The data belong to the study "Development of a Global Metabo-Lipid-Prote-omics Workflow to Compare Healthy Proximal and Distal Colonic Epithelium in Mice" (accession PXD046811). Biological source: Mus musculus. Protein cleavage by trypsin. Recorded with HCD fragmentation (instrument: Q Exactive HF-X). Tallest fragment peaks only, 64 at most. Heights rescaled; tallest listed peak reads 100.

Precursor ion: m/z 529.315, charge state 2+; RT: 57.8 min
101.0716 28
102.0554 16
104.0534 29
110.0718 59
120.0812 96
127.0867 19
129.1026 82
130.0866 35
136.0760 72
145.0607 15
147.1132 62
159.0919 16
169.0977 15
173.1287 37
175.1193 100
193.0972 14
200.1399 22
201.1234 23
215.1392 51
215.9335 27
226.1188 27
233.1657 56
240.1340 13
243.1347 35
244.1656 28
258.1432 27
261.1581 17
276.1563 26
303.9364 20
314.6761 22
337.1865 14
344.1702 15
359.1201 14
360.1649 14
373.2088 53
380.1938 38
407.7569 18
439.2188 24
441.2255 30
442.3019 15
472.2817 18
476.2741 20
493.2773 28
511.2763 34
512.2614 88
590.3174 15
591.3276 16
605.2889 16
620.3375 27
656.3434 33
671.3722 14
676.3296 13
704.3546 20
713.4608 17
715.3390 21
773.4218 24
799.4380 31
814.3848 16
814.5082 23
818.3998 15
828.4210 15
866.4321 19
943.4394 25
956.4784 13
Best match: [Carbamyl]-TVTIKVPEK [0.90]
Mods: carbamylation on the N-terminus
Formula: C47H84N12O15
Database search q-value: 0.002
Protein's organism: Mus musculus
Precursor neutral mass: 1056.615 Da
Assignments: 129.1026 y1-H2O, 147.1132 y1, 373.2088 y3, 130.0866 y1-NH3, 258.1432 y2-H2O, 226.1188 b2-H2O, 276.1563 y2, 814.5082 y7, 472.2817 y4, 407.7569 y7++, 713.4608 y6, 102.0554 imm(E), 145.0607 b1